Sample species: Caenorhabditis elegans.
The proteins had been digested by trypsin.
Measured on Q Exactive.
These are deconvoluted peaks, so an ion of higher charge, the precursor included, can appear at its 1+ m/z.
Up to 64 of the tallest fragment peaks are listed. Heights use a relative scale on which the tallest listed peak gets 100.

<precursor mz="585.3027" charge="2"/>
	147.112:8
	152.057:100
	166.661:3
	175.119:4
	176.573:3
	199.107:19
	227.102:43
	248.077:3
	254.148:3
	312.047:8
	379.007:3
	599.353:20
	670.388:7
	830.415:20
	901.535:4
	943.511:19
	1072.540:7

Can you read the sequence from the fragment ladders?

Precursor m/z 585.3027, charge 2+, neutral mass 1168.591 Da.

y ladder from the C-terminus, baseline water + proton = 19.018:
y1 175.119: +156.101 = R
y ion 599.353: +424.234 = a gap that this step does not resolve
y ion 670.388: +71.035 = A
y ion 830.415: +160.027 = C(+57.02)
y ion 943.511: +113.096 = L/I
y ion 1072.540: +129.029 = E
The whole peptide (MH+) lies 97.06 above the last y ion, matching P

Result: PELC[+57.0215]A<gap 424.234>R, incomplete where a mass is shown. Each L may be isoleucine.

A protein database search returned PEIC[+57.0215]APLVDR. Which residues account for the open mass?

Gap 424.234 -> PLVD (424.232)
Its calculated mass is 1168.591 Da, and the precursor gives 1168.591.

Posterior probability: 0.99
Labelled peaks: [(175.12, "y1"), (199.11, "a2"), (227.10, "b2"), (599.35, "y5"), (670.39, "y6"), (830.42, "y7"), (943.51, "y8"), (1072.54, "y9")]